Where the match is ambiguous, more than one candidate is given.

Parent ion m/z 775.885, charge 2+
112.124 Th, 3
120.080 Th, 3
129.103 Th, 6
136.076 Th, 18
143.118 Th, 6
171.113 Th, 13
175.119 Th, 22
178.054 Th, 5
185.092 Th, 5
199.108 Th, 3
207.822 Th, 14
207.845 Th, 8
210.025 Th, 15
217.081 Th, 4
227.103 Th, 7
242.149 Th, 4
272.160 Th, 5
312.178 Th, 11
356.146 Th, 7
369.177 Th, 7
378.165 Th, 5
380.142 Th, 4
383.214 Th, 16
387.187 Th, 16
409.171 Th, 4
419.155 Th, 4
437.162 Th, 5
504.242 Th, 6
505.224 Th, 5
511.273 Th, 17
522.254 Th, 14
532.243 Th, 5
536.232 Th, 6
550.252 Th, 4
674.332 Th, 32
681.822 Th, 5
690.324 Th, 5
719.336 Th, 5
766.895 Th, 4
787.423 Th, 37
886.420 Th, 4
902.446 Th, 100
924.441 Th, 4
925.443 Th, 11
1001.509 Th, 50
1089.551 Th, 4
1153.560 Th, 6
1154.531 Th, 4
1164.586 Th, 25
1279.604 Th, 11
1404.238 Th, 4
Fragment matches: 136.08 is immonium Y, 143.12 is a2, 171.11 is b2, 175.12 is y1, 217.08 is internal TD, 272.16 is b3, 312.18 is y2, 369.18 is b4-H2O, 378.17 is internal DYV, 380.14 is internal TDY, 383.21 is y3, 387.19 is b4, 511.27 is y4, 522.25 is a5, 532.24 is b5-H2O, 550.25 is b5, 674.33 is y5, 681.82 is y11-H2O 2+, 719.34 is y12 2+, 787.42 is y6, 902.45 is y7, 1001.51 is y8, 1164.59 is y9, 1279.60 is y10
Hits:
  LGTDYVDLYQAHR, 99%
Chemical formula: C69H103N19O22
Bond coverage: 12 of 12
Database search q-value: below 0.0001
From protein: Aldo/keto reductase (RAM_11130, A0A9R0NU85)
Taxon: Amycolatopsis mediterranei
Order taken from the database: none

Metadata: Material from Amycolatopsis mediterranei S699 was analysed. The digesting enzyme was trypsin. Acquisition was done on Q Exactive.